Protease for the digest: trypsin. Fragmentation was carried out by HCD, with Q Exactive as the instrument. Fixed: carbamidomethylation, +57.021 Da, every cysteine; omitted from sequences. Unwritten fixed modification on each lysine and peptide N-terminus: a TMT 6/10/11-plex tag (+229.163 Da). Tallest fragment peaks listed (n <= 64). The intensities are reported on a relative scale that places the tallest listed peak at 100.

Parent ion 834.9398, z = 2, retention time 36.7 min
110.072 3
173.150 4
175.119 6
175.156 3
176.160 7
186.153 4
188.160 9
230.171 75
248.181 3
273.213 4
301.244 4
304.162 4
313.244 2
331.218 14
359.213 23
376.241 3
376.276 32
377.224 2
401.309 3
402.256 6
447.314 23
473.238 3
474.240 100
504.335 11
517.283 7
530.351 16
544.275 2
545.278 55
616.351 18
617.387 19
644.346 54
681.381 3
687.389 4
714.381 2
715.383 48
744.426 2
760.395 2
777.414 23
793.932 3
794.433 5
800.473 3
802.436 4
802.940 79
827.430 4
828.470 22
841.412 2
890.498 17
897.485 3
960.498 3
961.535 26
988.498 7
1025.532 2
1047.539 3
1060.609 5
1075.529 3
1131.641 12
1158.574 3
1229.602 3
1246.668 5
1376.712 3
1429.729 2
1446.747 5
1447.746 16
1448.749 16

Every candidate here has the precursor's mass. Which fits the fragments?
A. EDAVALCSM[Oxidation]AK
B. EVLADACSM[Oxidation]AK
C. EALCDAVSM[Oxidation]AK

The answer is EDAVALCSM[Oxidation]AK, option A. Per candidate, the matched b and y ions number 13 for A, 8 for B and 6 for C.

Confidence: firm
Peaks accounted for: 474.240 -> b2 | 802.940 -> prec-CH4SO^2+ | 230.171 -> intact tag | 545.278 -> b3 | 644.346 -> b4 | 715.383 -> b5 | 376.276 -> y1 | 961.535 -> y7-CH4SO | 447.314 -> y2 | 777.414 -> y5-CH4SO | 359.213 -> b1 | 828.470 -> b6 | 617.387 -> y4-CH4SO | 616.351 -> a4 | 890.498 -> y6-CH4SO | 530.351 -> y3-CH4SO | 331.218 -> a1 | 1131.641 -> y9-CH4SO | 517.283 -> a3 | 988.498 -> b7 | 1246.668 -> y10-CH4SO | 1060.609 -> y8-CH4SO | 687.389 -> a5 | 1229.602 -> b10-CH4SO | 800.473 -> a6 | 1158.574 -> b9-CH4SO | 681.381 -> y4 | 1075.529 -> b8 | 1047.539 -> a8 | 960.498 -> a7 | 1025.532 -> y7 | 841.412 -> y5